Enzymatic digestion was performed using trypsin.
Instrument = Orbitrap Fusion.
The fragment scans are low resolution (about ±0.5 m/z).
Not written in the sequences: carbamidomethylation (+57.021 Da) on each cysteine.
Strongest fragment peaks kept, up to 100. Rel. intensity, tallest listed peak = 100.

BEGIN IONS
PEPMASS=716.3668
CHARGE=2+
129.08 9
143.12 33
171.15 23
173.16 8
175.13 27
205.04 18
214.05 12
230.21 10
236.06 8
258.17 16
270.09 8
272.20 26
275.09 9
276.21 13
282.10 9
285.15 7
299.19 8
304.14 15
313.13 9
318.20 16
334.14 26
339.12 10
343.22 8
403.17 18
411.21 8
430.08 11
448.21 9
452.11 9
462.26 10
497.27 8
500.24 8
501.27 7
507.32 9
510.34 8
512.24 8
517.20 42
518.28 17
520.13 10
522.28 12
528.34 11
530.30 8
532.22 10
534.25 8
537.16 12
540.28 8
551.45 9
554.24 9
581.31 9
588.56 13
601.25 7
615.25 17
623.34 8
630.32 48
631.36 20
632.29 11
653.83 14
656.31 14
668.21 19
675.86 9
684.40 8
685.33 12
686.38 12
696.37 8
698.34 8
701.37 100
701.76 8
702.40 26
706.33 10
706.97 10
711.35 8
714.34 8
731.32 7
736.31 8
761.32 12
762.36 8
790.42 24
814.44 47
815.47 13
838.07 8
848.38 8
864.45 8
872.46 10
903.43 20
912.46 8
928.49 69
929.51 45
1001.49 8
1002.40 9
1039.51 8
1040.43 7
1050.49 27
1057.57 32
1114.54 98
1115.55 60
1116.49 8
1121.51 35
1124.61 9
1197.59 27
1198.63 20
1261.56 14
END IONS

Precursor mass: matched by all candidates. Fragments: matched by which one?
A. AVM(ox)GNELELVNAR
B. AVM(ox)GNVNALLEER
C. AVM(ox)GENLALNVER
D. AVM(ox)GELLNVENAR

C, that is, AVM(ox)GENLALNVER. Matched ions (b and y): 10 for A, 10 for B, 14 for C and 11 for D.

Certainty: very high
Peak annotations: a2 = 143.12; b2 = 171.15; y1 = 175.13; y2 = 304.14; b3 = 318.20; y3 = 403.17; y4-NH3 = 500.24; y4 = 517.20; y4 isotope = 518.28; b6-NH3 = 601.25; y5 = 630.32; y5 isotope = 631.36; y6-NH3 = 684.40; y6 = 701.37; b7-NH3 = 714.34; b7 = 731.32; y7 = 814.44; y7 isotope = 815.47; y8 = 928.49; y8 isotope = 929.51; a10 = 1001.49; y9-H2O = 1039.51; y9 = 1057.57; y10 = 1114.54; y10 isotope = 1115.55; y11 = 1261.56